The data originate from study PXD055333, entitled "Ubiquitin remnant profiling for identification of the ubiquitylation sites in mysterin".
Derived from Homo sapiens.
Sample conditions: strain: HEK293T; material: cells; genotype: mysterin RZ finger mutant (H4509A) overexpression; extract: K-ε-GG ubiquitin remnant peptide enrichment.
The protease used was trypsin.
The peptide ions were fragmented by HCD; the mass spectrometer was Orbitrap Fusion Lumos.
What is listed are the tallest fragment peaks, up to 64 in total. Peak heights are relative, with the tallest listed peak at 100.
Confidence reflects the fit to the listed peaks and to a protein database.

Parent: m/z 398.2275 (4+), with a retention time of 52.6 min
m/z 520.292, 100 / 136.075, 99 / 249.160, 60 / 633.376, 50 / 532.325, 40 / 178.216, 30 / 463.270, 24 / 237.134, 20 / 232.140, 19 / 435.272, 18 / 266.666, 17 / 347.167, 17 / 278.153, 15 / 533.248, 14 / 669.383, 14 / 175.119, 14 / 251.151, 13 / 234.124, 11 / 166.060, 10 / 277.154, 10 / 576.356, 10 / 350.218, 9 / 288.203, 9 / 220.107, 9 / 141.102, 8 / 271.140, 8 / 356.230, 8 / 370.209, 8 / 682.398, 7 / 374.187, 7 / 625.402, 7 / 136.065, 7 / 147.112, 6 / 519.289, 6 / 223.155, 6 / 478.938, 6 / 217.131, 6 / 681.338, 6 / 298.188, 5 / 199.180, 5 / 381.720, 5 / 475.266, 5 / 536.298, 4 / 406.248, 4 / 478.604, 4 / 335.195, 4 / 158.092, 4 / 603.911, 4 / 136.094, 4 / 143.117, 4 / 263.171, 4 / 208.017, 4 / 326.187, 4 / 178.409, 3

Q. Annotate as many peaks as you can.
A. 175.119 = y1 +R, 288.203 = y2 +I, 435.272 = y3 +F, 532.325 = y4 +P, 266.666 = y4++, 669.383 = y5 +H, 335.195 = y5++, 237.134 = b2 +VH, 350.218 = b3 +L, 158.092 = y1-NH3, 136.094 = y2-NH3++

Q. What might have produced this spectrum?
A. VHLSEK(gg)IHPFIR 99%

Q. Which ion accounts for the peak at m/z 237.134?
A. m/z 237.134 = b2; the first 2 residues (VH), charge 1+.

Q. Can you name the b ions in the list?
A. b2 and b3.

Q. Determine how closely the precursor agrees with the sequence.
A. The computed m/z is 398.2282; the error is therefore -1.8 ppm.

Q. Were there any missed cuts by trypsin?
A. No missed cleavages.